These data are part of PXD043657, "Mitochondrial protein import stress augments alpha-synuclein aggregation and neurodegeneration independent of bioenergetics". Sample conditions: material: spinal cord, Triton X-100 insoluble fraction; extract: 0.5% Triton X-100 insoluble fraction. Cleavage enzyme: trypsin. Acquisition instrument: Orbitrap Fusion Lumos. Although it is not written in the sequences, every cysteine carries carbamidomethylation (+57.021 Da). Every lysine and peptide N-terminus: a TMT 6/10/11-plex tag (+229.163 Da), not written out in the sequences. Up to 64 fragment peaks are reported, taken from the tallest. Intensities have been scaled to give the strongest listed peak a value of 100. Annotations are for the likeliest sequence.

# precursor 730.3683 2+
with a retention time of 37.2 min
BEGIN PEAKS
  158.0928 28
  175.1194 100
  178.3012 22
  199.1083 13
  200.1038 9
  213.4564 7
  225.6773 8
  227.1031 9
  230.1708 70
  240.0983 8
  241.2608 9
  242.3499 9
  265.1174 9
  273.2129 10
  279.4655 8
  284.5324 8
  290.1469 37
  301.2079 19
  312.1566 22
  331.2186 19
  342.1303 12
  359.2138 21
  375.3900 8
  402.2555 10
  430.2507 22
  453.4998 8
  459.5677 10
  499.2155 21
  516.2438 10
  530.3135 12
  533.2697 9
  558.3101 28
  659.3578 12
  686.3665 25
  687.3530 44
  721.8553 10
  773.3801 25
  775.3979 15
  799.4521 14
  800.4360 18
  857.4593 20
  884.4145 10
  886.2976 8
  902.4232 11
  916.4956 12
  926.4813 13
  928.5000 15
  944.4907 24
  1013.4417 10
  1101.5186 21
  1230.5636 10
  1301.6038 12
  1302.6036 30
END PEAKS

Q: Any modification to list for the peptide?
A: None to report.

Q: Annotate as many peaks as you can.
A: 175.1194: y1; 290.1469: y2; 516.2438: y4; 773.3801: y7; 902.4232: y8; 1101.5186: y10; 359.2138: b1; 430.2507: b2; 558.3101: b3; 687.3530: b4; 800.4360: b5; 857.4593: b6; 944.4907: b7; 158.0928: y1-NH3; 499.2155: y4-NH3; 884.4145: y8-H2O; 926.4813: b7-H2O; 331.2186: a1; 402.2555: a2; 530.3135: a3; 659.3578: a4; 916.4956: a7; 721.8553: prec-NH3++; 199.1083: int PE-CO; 200.1038: int AQ; 227.1031: int PE; 342.1303: int PED; 230.1708: intact tag

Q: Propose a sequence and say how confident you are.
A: EAQELGSPEDR (prob. 99%)
Looks chimeric with: AQQELEEQTR, charge 2, m/z 730.88; its peaks: 533.2697: y4; 686.3665: b4; 775.3979: y6; 799.4521: b5; 928.5000: b6